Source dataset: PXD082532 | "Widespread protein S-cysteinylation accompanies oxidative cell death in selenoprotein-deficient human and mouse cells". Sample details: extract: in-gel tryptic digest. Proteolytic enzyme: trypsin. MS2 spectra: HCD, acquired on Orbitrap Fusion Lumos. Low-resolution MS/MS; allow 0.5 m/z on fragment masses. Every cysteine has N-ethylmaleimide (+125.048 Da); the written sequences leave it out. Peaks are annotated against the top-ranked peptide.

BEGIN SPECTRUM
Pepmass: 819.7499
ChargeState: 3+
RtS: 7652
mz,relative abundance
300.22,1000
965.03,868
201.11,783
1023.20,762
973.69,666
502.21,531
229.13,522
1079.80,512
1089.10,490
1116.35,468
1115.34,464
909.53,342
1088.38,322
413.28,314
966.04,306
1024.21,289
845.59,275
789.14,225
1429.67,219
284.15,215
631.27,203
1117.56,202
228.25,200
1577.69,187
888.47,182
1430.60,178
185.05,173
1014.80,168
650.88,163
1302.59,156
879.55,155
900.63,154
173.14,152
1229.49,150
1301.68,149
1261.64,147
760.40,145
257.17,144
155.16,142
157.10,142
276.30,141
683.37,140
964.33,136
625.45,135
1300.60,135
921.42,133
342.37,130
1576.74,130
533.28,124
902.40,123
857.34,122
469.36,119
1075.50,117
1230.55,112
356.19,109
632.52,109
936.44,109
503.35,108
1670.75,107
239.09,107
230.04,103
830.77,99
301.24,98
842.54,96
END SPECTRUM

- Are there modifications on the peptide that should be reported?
  No, nothing to report.

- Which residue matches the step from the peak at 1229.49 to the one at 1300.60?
  The match is alanine (A): gap 71.11, residue mass 71.04.

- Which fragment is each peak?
  276.30,y2 +TR
502.21,y4 +PE
631.27,y5 +E
760.40,y6 +E
888.47,y7 +K
1116.35,y8 +C
1229.49,y9 +L
1300.60,y10 +A
650.88,y10^2
1429.67,y11 +E
1576.74,y12 +F
789.14,y12^2
845.59,y13^2 +L
909.53,y14^2 +Q
973.69,y15^2 +Q
1023.20,y16^2 +V
1079.80,y17^2 +L
1115.34,y18^2 +A
229.13,b2 +DI
300.22,b3 +A
413.28,b4 +L
157.10,y1-18
900.63,y14-18^2
201.11,a2
503.35,y4 M+1
1230.55,y9 M+1
1430.60,y11 M+1

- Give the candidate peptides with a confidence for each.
  * DIALVQQLFEALCKEEPETR	0.99

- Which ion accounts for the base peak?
  The signal at m/z 300.22 corresponds to b3, namely the first 3 residues (DIA), charge 1+.

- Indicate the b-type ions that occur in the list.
  b2, b3 and b4.